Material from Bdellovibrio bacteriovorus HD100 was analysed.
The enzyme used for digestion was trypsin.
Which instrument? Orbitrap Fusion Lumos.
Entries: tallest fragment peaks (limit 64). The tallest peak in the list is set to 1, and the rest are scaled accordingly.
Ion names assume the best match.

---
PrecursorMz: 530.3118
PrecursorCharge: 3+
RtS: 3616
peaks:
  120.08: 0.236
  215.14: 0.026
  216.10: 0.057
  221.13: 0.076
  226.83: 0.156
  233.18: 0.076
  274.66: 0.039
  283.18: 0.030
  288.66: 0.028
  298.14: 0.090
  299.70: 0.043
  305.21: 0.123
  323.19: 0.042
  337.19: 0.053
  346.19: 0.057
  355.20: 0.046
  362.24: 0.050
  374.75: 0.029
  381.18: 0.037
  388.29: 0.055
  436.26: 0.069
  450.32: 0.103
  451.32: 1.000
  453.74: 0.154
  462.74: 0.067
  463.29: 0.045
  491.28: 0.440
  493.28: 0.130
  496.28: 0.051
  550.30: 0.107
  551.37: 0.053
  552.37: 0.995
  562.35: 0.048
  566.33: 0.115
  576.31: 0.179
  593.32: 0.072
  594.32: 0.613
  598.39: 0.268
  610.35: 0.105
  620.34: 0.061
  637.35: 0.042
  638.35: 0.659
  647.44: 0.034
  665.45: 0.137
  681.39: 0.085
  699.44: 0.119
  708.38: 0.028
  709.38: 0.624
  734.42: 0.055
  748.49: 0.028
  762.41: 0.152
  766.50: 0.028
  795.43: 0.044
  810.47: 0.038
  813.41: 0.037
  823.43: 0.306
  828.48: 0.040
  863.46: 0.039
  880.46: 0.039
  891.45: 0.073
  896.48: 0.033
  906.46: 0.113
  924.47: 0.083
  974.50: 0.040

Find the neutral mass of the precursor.
Applying (m/z − 1.00728) × 3 yields 1587.914 Da.

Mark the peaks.
mz,ion
451.32,y1 +K[+304.2071]
552.37,y2 +T
665.45,y3 +L
766.50,y4 +T
362.24,b1 +[+304.2071]-G
491.28,b2 +E
638.35,b3 +F
709.38,b4 +A
823.43,b5 +N
924.47,b6 +T
647.44,y3-H2O
748.49,y4-H2O
374.75,y4-H2O^2
620.34,b3-H2O
906.46,b6-H2O
463.29,a2
610.35,a3
681.39,a4
795.43,a5
896.48,a6
215.14,internal TL
216.10,internal NT
120.08,immonium F
305.21,tag ion

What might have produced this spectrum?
{"[+304.2071]-GEFANTLTK[+304.2071]": "99%"}
Further peaks fit a co-eluting peptide: [+304.2071]-MGTPAETFK[+304.2071] [z=3] - b2 493.28, b3 594.32, y2 598.39, y3 699.44, b5 762.41, y4 828.48, b6 891.45